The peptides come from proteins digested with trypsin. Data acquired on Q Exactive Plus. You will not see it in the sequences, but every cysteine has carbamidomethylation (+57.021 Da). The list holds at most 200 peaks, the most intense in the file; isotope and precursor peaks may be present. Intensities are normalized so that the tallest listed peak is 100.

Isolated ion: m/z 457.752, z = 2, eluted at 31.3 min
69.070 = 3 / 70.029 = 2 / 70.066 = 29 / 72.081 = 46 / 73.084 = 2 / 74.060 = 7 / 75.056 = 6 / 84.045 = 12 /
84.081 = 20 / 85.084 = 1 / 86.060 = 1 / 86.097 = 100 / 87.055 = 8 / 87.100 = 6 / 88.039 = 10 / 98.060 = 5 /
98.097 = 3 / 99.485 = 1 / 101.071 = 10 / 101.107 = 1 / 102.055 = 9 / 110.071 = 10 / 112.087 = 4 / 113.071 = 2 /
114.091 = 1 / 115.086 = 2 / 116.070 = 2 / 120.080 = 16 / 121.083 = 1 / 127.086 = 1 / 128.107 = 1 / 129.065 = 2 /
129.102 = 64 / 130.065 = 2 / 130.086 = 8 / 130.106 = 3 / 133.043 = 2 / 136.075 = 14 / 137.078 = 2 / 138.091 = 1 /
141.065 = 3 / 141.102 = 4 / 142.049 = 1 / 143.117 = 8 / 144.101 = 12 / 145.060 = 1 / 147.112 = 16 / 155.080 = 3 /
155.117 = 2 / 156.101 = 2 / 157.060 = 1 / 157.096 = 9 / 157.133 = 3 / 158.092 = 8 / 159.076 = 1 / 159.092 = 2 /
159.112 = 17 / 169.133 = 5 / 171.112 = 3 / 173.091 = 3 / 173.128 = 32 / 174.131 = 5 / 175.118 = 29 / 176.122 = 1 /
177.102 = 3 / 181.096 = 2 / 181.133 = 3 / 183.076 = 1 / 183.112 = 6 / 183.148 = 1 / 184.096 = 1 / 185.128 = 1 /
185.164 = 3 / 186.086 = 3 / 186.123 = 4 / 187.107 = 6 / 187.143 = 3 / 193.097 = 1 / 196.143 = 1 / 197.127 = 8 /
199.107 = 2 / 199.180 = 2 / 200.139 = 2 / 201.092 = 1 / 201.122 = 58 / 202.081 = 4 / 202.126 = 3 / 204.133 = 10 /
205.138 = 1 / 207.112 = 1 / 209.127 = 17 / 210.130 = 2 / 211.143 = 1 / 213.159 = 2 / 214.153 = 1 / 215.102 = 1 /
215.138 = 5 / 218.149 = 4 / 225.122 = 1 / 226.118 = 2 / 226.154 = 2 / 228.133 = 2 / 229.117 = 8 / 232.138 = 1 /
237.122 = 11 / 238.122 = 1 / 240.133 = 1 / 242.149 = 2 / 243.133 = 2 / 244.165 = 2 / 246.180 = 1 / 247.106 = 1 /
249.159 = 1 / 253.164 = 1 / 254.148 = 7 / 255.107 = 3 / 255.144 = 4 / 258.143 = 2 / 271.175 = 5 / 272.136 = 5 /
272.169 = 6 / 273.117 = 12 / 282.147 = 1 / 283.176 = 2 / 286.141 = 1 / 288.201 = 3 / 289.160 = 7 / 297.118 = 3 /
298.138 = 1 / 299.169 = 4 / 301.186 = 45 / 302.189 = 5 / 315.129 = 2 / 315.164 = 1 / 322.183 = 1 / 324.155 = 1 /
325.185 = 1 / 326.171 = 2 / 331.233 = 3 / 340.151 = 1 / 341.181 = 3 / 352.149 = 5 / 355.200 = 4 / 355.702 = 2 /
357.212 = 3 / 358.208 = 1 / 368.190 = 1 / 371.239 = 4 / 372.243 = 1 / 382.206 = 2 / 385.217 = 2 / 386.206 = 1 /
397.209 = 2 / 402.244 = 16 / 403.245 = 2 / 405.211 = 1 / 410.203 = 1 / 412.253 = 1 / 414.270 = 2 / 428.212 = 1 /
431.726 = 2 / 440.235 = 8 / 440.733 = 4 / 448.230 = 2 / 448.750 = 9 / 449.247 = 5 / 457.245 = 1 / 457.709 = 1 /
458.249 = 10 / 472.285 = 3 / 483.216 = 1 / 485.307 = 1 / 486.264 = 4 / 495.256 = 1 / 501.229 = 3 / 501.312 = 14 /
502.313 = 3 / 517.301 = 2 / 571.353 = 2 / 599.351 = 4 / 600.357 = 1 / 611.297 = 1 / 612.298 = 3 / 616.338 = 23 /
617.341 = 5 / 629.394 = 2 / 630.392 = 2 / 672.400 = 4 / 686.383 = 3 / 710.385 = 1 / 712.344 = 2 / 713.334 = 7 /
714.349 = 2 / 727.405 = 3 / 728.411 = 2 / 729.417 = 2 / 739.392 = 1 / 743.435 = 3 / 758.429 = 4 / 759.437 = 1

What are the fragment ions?
70.07 -> imm P; 84.08 -> imm K-NH3; 85.08 -> imm K-NH3 isotope; 86.10 -> imm L/I; 87.06 -> imm N; 87.10 -> imm L/I isotope; 88.04 -> a1; 101.11 -> imm K; 129.10 -> y1-H2O; 130.09 -> y1-NH3; 130.11 -> y1-H2O isotope; 147.11 -> y1; 186.12 -> y2-H2O; 187.11 -> y2-NH3; 201.12 -> a2; 202.13 -> a2 isotope; 204.13 -> y2; 205.14 -> y2 isotope; 229.12 -> b2; 255.11 -> int. SNA-H2O; 273.12 -> int. SNA; 283.18 -> y3-H2O; 298.14 -> b3-H2O; 299.17 -> int. NAI; 301.19 -> y3; 302.19 -> y3 isotope; 315.16 -> int. LSN; 414.27 -> y4; 483.22 -> b5-H2O; 485.31 -> y5; 501.23 -> b5; 599.35 -> y6; 600.36 -> y6 isotope; 686.38 -> y7

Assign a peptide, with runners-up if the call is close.
1) DLSNAIPGK	near certain

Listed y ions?
y1, y2, y3, y4, y5, y6 and y7.